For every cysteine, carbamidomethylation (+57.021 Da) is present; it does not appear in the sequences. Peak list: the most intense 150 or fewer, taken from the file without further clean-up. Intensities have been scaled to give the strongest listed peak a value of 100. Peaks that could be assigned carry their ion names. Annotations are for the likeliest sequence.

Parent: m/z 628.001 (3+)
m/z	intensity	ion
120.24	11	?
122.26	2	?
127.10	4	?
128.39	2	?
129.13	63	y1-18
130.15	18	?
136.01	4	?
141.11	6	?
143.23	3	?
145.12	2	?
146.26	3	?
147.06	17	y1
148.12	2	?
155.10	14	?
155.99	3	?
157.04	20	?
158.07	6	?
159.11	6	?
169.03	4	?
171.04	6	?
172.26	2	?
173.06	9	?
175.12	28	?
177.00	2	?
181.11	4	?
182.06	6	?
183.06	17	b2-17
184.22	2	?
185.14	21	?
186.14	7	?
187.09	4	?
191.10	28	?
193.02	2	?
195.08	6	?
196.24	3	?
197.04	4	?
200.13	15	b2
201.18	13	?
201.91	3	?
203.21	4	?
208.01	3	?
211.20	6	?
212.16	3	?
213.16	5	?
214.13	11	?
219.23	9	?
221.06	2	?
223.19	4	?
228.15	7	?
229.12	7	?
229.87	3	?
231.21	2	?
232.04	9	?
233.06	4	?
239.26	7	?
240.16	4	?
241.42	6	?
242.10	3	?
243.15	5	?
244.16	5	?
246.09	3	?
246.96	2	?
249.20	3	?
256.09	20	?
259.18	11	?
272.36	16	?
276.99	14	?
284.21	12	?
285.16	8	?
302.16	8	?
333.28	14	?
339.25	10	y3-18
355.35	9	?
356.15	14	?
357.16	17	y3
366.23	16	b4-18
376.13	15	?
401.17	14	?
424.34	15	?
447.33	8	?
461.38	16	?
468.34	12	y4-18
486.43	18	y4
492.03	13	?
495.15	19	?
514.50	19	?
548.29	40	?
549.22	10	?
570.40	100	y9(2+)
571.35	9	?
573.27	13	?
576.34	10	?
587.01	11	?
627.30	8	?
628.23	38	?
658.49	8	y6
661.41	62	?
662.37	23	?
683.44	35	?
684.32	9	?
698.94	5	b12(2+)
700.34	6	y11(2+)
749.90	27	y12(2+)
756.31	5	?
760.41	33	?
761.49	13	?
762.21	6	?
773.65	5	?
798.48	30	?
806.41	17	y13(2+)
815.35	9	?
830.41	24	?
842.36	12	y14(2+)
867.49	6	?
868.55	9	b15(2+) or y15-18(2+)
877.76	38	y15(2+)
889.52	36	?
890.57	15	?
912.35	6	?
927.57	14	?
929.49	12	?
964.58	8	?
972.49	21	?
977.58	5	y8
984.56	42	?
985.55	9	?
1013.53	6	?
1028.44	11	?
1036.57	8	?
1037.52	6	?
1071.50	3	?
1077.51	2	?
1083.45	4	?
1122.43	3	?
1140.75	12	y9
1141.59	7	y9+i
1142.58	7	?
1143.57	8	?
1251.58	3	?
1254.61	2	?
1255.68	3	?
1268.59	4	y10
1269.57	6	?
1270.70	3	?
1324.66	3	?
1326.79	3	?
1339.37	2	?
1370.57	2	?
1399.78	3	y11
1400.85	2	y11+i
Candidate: KAAIVMQYYRGDEPLK [99%]
Chemical formula: C85H136N22O24S | Calculated mass: 1880.9819 Da | Matched intensity: 26% | Backbone bonds with an ion: 12 of 15 | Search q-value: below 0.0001 | From protein: Ribonucleoside-diphosphate reductase subunit beta (nrdF2, I7FIW0) | Measured neutral mass: 1880.981 Da | Residues whose order the peaks leave open: Y9-R10, G11-D12, P14-L15

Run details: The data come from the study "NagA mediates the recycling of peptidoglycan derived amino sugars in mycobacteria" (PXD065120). The origin of the sample is Mycolicibacterium smegmatis. Whole-cell proteomics of Mycobacterium smegmatis wild type and a nagA deletion mutant grown in 7H9 medium to mid-exponential phase. The study asks how loss of the GlcNAc-6-P deacetylase NagA changes cell wall related protein abundance. Sample conditions: material: whole cells; medium: Middlebrook 7H9; time: mid-exponential phase (OD600 0.8); genotype: wild type. Proteolysis: trypsin. Instrument of acquisition: Orbitrap Fusion. Fragment tolerance: 0.5 m/z.